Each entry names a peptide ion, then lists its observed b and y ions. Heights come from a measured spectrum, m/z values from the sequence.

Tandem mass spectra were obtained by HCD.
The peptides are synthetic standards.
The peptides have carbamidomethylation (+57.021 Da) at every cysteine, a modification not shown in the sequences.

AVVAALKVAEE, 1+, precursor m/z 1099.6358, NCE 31
171.1128, 7 (b2)
270.1812, 15 (b3)
277.1030, 1 (y2)
341.2183, 38 (b4)
348.1401, 1 (y3)
412.2554, 100 (b5)
447.2086, 2 (y4)
525.3395, 62 (b6)
575.3035, 29 (y5)
653.4344, 20 (b7)
688.3876, 13 (y6)
752.5029, 87 (b8)
759.4247, 5 (y7)
823.5400, 30 (b9)
830.4618, 4 (y8)
929.5302, 2 (y9)
952.5826, 16 (b10)

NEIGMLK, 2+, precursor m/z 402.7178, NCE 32
147.1128, 37 (y1)
244.0928, 20 (b2)
260.1969, 47 (y2)
281.1751, 2 (y5++)
357.1768, 3 (b3)
391.2374, 11 (y3)
414.1983, 1 (b4)
448.2588, 100 (y4)
561.3429, 36 (y5)
690.3855, 6 (y6)

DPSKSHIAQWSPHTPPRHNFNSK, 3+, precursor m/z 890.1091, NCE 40
147.1128, 14 (y1)
213.0870, 29 (b2)
234.1448, 22 (y2)
300.1190, 16 (b3)
348.1878, 7 (y3)
495.2562, 11 (y4)
515.2460, 10 (b5)
548.7859, 13 (y9++)
609.2991, 9 (y5)
652.3049, 8 (b6)
746.3580, 11 (y6)
836.4261, 8 (b8)
964.4847, 12 (b9)
999.5119, 23 (y8)
1096.5647, 100 (y9)
1197.6123, 25 (y10)
1431.7240, 16 (y12)

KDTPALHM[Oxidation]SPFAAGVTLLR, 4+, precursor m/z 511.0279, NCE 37
175.1190, 38 (y1)
244.1292, 5 (b2)
251.6710, 4 (y4++)
288.2030, 21 (y2)
345.1768, 6 (b3)
382.2085, 6 (b7++)
401.2871, 25 (y3)
455.7262, 7 (b8++)
499.2422, 35 (b9++)
502.3347, 100 (y4)
547.7686, 9 (b10++)
601.4032, 11 (y5)
621.3028, 21 (b11++)
626.3508, 3 (b6)
656.8214, 12 (b12++)
658.4246, 57 (y6)
692.3399, 2 (b13++)
720.8506, 7 (b14++)
729.4617, 20 (y7)
763.4097, 4 (b7)
800.4988, 6 (y8)

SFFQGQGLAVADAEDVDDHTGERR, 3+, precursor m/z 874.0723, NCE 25
175.1190, 2 (y1)
235.1077, 22 (b2)
331.2201, 2 (y2)
378.1990, 5 (y6++)
382.1761, 13 (b3)
435.7125, 4 (y7++)
510.2347, 4 (b4)
542.7601, 3 (y9++)
567.2562, 3 (b5)
600.2736, 2 (y10++)
664.7949, 1 (y11++)
695.3148, 3 (b6)
700.3135, 11 (y12++)
752.3362, 2 (b7)
755.3907, 11 (y6)
757.8270, 4 (y13++)
793.3455, 22 (y14++)
842.8797, 19 (y15++)
865.4203, 8 (b8)
870.4177, 6 (y7)
878.3983, 37 (y16++)
934.9403, 13 (y17++)
963.4510, 62 (y18++)
1027.4803, 16 (y19++)
1035.5258, 1 (b10)
1055.9911, 100 (y20++)
1084.5131, 3 (y9)
1120.0204, 20 (y21++)
1193.5546, 17 (y22++)
1399.6196, 2 (y12)

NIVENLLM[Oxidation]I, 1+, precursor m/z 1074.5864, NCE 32
228.1343, 100 (b2)
279.1373, 52 (y2)
327.2027, 56 (b3)
392.2214, 23 (y3)
456.2453, 40 (b4)
570.2882, 34 (b5)
683.3723, 75 (b6)

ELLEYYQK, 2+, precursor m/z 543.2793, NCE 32
147.1128, 22 (y1)
243.1339, 87 (b2)
275.1714, 32 (y2)
356.2180, 4 (b3)
422.2160, 7 (y6++)
438.2347, 48 (y3)
478.7580, 1 (y7++)
485.2606, 2 (b4)
601.2980, 100 (y4)
648.3239, 1 (b5)
730.3406, 95 (y5)
843.4247, 78 (y6)
956.5088, 4 (y7)

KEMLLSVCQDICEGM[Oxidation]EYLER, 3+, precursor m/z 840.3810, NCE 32
175.1190, 27 (y1)
258.1448, 18 (b2)
304.1616, 16 (y2)
389.1853, 10 (b3)
417.2456, 30 (y3)
502.2694, 21 (b4)
545.2752, 6 (b9++)
580.3090, 43 (y4)
601.7444, 14 (y9++)
615.3535, 72 (b5)
702.3855, 25 (b6)
709.3515, 38 (y5)
801.4539, 44 (b7)
856.3869, 8 (y6)
913.4084, 72 (y7)
961.4846, 19 (b8)
1042.4509, 48 (y8)
1202.4817, 100 (y9)
1204.5701, 64 (b10)
1315.5657, 17 (y10)
1317.6542, 15 (b11)
1430.5927, 16 (y11)
1477.6848, 7 (b12)

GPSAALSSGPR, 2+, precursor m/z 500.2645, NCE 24
155.0815, 29 (b2)
175.1190, 8 (y1)
242.1135, 25 (b3)
272.1717, 7 (y2)
313.1506, 22 (b4)
329.1932, 19 (y3)
384.1878, 35 (b5)
416.2252, 36 (y4)
423.2274, 7 (y9++)
471.7538, 15 (y10++)
497.2718, 38 (b6)
503.2572, 100 (y5)
584.3038, 16 (b7)
616.3413, 86 (y6)
671.3359, 13 (b8)
687.3784, 83 (y7)
758.4155, 31 (y8)
845.4476, 47 (y9)

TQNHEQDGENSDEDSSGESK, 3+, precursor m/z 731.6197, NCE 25
147.1128, 5 (y1)
230.1135, 17 (b2)
234.1448, 34 (y2)
344.1565, 1 (b3)
363.1874, 4 (y3)
369.6619, 5 (b6++)
420.2089, 19 (y4)
427.1754, 12 (b7++)
455.6861, 11 (b8++)
477.1884, 2 (y9++)
481.2154, 5 (b4)
507.2409, 23 (y5)
520.2074, 60 (b9++)
520.7043, 27 (y10++)
577.2289, 69 (b10++)
577.7258, 70 (y11++)
594.2729, 42 (y6)
610.2579, 11 (b5)
620.7449, 67 (b11++)
642.2471, 6 (y12++)
670.7579, 6 (y13++)
678.2584, 54 (b12++)
709.2999, 79 (y7)
728.2713, 7 (y14++)
738.3165, 27 (b6)
742.7797, 19 (b13++)
792.3006, 7 (y15++)
800.2932, 17 (b14++)
838.3425, 71 (y8)
843.8091, 4 (b15++)
853.3435, 28 (b7)
910.3649, 22 (b8)
925.3514, 2 (y17++)
953.3694, 100 (y9)
980.3572, 10 (b18++)
982.3729, 13 (y18++)
1039.4076, 77 (b9)
1040.4015, 93 (y10)
1153.4504, 17 (b10)
1154.4443, 55 (y11)
1240.4825, 2 (b11)
1340.5084, 2 (y13)
1355.5094, 2 (b12)

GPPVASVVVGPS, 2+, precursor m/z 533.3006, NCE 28
106.0499, 4 (y1)
155.0815, 31 (b2)
203.1026, 100 (y2)
252.1343, 11 (b3)
260.1241, 82 (y3)
351.2027, 14 (b4)
359.1925, 36 (y4)
422.2398, 25 (b5)
458.2609, 22 (y5)
509.2718, 14 (b6)
557.3293, 10 (y6)
608.3402, 16 (b7)
644.3614, 7 (y7)
707.4086, 22 (b8)
715.3985, 3 (y8)
806.4771, 15 (b9)
863.4985, 11 (b10)
911.5197, 6 (y10)

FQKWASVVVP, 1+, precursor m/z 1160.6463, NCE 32
276.1343, 100 (b2)
404.2292, 18 (b3)
590.3085, 70 (b4)
661.3456, 50 (b5)
748.3777, 26 (b6)
847.4461, 52 (b7)
946.5145, 52 (b8)
1045.5829, 28 (b9)

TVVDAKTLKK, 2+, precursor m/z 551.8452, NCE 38
147.1128, 24 (y1)
201.1234, 100 (b2)
275.2078, 19 (y2)
300.1918, 3 (b3)
344.7394, 10 (y6++)
388.2918, 12 (y3)
402.2529, 11 (y7++)
415.2187, 4 (b4)
451.7871, 20 (y8++)
486.2558, 3 (b5)
489.3395, 31 (y4)
614.3508, 3 (b6)
617.4344, 11 (y5)
688.4716, 40 (y6)
715.3985, 4 (b7)
803.4985, 65 (y7)
828.4825, 1 (b8)
902.5670, 92 (y8)
1001.6354, 3 (y9)